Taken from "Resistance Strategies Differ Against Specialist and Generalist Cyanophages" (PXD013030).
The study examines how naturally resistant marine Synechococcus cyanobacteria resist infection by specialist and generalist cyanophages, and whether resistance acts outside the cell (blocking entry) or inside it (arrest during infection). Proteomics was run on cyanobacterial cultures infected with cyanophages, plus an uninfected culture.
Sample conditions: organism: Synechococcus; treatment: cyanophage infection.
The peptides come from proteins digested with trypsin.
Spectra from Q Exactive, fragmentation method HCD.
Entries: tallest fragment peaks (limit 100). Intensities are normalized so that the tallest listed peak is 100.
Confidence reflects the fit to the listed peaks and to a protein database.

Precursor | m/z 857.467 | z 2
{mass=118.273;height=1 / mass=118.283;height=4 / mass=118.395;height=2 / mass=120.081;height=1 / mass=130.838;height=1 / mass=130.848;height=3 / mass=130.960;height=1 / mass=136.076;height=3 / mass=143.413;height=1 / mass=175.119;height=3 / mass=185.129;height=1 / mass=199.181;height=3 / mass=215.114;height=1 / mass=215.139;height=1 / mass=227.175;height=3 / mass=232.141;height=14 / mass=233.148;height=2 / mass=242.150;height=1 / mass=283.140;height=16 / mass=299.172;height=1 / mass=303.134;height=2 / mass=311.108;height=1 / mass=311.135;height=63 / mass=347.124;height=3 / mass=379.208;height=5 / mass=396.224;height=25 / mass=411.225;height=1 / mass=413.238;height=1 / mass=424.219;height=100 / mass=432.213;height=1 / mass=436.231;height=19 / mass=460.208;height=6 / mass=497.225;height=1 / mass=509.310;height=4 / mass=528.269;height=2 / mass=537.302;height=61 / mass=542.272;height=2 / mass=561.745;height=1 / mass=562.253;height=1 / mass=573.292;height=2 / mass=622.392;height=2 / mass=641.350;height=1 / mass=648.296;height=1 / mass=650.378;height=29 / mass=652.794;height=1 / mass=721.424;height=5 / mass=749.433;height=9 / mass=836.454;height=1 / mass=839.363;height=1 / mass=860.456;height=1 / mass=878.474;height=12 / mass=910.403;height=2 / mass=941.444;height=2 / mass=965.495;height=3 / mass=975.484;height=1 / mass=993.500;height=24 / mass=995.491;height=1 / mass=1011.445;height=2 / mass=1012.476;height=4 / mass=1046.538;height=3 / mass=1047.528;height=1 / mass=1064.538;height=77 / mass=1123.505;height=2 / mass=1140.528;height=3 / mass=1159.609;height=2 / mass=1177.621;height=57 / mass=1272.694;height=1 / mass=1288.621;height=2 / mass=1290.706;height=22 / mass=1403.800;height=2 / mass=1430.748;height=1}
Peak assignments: imm(F) = 120.08; y1 = 175.12; AL internal = 185.13; LL-CO internal = 199.18; y2-NH3 = 215.11; LT internal = 215.14; LL internal = 227.18; y2 = 232.14; GAL internal = 242.15; a4 = 283.14; b4 = 311.14; y3 = 379.21; a5 = 396.22; LIAD internal = 413.24; b5 = 424.22; y4 = 436.23; a6 = 509.31; b6 = 537.30; b8 = 721.42; y7 = 749.43; b9 = 836.45; y8-H2O = 860.46; y8 = 878.47; b10 = 965.50; y9-H2O = 975.48; y9 = 993.50; b11-NH3 = 1047.53; y10 = 1064.54; y11-H2O = 1159.61; y11 = 1177.62; y12-H2O = 1272.69; y12 = 1290.71; y13 = 1403.80
Proposed peptides:
* (pyro)-QAGALLIADEVLTGFGR, 0.99
Modified residues: cyclisation to pyroglutamate on the N-terminus
Formula: C77H124N20O24
Calculated mass: 1712.9097 Da
Neutral mass: 1712.919 Da
Residues the ladder does not order: Q1-A4, V11-T13